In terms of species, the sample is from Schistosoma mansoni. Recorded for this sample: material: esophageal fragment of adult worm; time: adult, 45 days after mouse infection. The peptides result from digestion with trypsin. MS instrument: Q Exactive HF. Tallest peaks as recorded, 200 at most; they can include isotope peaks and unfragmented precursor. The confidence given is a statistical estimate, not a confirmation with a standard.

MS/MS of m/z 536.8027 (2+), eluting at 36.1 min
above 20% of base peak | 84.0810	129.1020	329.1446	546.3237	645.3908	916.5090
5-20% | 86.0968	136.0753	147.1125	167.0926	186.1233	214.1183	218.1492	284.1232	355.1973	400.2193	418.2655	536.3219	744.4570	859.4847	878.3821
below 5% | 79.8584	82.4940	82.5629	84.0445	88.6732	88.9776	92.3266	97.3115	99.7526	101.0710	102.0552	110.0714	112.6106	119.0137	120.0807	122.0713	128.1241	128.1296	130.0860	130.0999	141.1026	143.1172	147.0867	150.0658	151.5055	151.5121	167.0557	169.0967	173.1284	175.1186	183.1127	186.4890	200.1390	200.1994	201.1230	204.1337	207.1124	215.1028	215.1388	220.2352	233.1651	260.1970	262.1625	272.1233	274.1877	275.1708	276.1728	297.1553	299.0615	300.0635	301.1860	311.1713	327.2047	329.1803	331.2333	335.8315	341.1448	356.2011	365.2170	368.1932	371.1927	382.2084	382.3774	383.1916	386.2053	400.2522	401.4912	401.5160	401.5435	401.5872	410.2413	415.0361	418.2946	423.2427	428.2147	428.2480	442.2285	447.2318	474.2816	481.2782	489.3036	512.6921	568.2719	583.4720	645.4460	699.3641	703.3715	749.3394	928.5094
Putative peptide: (cam)-VGDVVGASIAK
Reliability: 90%
Lower-ranked matches: none
Modifications: carbamidomethylation on the N-terminus
Formula: C46H81N13O16
Calculated monoisotopic mass: 1071.5924 Da
Matched intensity: 69%
Bond coverage: 10 of 10
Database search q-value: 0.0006
Source protein: Thioredoxin (Q8T9N5)
Protein's organism: Schistosoma mansoni
Measured neutral mass: 1071.591 Da
Order not shown by the fragments: none
Fragment assignments:
ion	m/z
y1	147.1125
y2	218.1492
y3	331.2333
y4	418.2655
y5	489.3036
y6	546.3237
y7	645.3908
y8	744.4570
y9	859.4847
y10	916.5090
b2	214.1183
b3	329.1446
b4	428.2147
y1-NH3	130.0860
y2-H2O	200.1390
y2-NH3	201.1230
y4-H2O	400.2522
a1	129.1020
a2	186.1233
a4	400.2193
internal DV	215.1028
internal GDV	272.1233
internal VVGA	327.2047
internal GASI	329.1803
internal GDVV	371.1927
imm(K-NH3)	84.0810
imm(L/I)	86.0968